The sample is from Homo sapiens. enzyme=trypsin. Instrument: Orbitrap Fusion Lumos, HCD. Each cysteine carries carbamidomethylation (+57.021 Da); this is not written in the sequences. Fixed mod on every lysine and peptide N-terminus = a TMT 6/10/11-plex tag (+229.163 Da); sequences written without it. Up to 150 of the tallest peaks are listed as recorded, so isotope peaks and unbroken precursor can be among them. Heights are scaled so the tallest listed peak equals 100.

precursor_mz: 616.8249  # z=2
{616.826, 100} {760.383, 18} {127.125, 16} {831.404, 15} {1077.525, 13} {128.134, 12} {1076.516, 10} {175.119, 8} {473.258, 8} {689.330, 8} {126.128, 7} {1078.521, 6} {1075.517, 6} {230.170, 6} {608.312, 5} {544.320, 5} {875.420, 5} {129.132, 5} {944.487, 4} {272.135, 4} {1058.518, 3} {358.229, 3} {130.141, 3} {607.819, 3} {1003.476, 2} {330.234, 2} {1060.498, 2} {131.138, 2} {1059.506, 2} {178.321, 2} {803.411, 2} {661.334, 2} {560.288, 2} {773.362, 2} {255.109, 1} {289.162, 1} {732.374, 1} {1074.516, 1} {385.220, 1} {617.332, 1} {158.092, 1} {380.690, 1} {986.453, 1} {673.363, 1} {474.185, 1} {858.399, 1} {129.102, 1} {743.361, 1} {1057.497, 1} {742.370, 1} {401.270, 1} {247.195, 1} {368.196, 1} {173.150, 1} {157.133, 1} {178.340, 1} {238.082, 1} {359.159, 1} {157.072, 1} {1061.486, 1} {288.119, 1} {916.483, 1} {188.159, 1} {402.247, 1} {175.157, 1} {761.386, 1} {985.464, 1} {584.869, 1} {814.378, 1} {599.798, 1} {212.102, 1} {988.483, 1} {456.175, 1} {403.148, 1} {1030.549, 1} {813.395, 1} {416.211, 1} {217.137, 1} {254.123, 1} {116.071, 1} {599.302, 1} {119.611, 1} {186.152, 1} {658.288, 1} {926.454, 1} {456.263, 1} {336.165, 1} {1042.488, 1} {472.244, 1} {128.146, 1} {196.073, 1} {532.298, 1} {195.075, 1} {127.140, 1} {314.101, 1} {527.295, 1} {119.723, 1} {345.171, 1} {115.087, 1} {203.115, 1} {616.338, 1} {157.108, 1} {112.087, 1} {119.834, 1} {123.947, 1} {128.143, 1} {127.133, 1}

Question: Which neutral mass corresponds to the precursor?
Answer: 1231.635 Da, where the mass equals 2 times (m/z − 1.00728).

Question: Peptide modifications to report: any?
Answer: No, nothing to report.

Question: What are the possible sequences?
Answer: QDSEAAINR
Estimated probability: 99%

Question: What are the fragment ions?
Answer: 175.119: y1, 289.162: y2, 402.247: y3, 544.320: y5, 673.363: y6, 875.420: y8, 358.229: b1, 473.258: b2, 560.288: b3, 689.330: b4, 831.404: b6, 944.487: b7, 157.108: y1-18, 158.092: y1-17, 272.135: y2-17, 385.220: y3-17, 527.295: y5-17, 743.361: y7-17, 858.399: y8-17, 813.395: b6-18, 814.378: b6-17, 330.234: a1, 532.298: a3, 661.334: a4, 803.411: a6, 607.819: prec-18^2, 608.312: prec-17^2, 616.826: prec^2, 288.119: internal SEA, 359.159: internal SEAA, 403.148: internal DSEA, 112.087: Imm-R-17, 230.170: tag ion, 126.128: reporter ion, 127.125: reporter ion, 127.133: reporter ion, 128.134: reporter ion, 129.132: reporter ion, 130.141: reporter ion, 131.138: reporter ion, 617.332: prec^2 iso1

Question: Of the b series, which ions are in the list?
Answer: b1, b2, b3, b4, b6 and b7.

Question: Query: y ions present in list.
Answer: y1, y2, y3, y5, y6 and y8.